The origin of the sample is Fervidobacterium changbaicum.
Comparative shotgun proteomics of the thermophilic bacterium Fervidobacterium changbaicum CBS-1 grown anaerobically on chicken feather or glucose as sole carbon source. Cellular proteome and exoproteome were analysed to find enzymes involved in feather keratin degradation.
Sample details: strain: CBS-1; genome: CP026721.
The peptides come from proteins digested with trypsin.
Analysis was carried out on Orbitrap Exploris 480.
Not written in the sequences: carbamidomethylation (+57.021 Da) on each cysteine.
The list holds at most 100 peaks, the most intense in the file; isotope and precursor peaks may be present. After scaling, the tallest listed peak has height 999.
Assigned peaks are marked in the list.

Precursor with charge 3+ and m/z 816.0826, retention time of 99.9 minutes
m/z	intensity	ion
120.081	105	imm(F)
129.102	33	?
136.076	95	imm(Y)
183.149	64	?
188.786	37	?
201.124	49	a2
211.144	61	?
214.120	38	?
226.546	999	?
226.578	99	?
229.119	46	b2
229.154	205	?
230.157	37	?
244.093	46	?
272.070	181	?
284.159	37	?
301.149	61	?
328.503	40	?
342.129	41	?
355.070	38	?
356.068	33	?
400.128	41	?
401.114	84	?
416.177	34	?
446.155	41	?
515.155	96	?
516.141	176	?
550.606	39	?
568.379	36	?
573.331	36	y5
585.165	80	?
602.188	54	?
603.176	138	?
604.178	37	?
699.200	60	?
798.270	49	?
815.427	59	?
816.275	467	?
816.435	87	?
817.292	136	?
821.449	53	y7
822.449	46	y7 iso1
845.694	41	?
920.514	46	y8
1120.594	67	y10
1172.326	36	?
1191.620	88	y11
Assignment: EVMSSYAVAGFIAAEVFTEGLVR
Match probability: 90%
Chemical formula: C111H172N26O34S | Theoretical neutral mass: 2445.2250 Da | Precursor error: +0.4 ppm | Intensity explained: 14% | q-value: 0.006 | From protein: ABC transporter substrate-binding protein (CBS1_09900, A0ABX5QUR6) | Protein's organism: Fervidobacterium changbaicum | Order taken from the database: E1-V2, M3-I12, A14-E15, F17-T18, E19-R23